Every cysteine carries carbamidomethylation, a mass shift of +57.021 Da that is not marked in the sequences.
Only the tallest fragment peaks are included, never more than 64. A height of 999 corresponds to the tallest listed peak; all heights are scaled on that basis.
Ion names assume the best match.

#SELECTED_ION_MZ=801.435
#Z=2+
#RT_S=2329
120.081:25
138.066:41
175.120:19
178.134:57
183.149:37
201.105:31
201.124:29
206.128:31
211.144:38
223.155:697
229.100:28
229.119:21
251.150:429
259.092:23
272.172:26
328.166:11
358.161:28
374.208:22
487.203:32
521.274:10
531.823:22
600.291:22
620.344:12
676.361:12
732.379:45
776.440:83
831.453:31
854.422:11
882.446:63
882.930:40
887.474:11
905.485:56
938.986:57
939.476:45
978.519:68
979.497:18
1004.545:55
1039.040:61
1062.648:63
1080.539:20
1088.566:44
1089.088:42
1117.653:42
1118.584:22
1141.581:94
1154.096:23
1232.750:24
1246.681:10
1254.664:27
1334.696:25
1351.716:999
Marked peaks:
- 175.120: y1
- 272.172: y2
- 732.379: y6
- 831.453: y7
- 978.519: y8
- 1141.581: y9
- 1254.664: y10
- 1351.716: y11
- 676.361: y11++
- 251.150: b2
- 1334.696: y11-NH3
- 223.155: a2
- 183.149: int IP-CO
- 211.144: int IP
- 374.208: int PLY
- 521.274: int PLYF
- 620.344: int PLYFV
- 120.081: imm F
Peptide candidates:
#1 HIPLYFVNAQFPR (almost certain)
Theoretical neutral mass: 1600.8514 Da; Explained intensity: 69%; Cleavages seen: 8 of 12; From protein: Aladin (AAAS, Q9NRG9); Residues: 481-493; Species: Homo sapiens; Neutral mass: 1600.855 Da; Order not fixed by the main ion series: H1-I2, N8-F11

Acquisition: The biological material was derived from Homo sapiens. Sample conditions: run type: fraction series; strain: Hep3B; material: cells; health: hepatocellular carcinoma; method: Q Exactive, data-dependent LC-MS/MS; fraction: fraction 20. Fragmented by HCD.